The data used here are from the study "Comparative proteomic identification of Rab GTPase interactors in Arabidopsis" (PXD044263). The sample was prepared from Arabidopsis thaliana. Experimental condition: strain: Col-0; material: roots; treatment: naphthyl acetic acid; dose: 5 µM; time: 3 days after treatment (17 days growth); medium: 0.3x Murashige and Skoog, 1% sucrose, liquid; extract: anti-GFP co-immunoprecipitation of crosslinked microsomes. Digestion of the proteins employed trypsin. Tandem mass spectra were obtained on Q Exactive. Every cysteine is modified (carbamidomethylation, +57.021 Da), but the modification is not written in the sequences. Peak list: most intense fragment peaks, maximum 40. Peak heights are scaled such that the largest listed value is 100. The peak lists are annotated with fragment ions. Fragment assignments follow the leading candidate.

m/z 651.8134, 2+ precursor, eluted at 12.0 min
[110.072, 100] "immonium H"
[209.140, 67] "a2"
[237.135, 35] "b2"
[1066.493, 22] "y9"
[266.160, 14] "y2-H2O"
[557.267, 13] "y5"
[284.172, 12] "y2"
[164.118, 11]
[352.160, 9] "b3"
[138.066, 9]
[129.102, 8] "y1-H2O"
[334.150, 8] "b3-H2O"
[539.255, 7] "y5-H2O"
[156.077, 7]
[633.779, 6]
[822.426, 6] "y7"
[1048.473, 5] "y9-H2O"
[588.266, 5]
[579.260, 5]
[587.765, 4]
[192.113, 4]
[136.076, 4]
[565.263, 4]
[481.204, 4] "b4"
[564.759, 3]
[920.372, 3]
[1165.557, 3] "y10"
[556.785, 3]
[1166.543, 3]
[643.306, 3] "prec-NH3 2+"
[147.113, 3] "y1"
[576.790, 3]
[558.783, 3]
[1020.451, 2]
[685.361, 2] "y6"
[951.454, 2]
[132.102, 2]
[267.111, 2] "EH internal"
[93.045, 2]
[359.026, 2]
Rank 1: HVDEHKSGEHK, confident
Modified residues: none
Explained intensity: 79%
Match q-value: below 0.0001
Protein: Dehydrin HIRD11 (HIRD11, Q9SLJ2)
Observed mass: 1301.612 Da
Order not fixed by the main ion series: S7-E9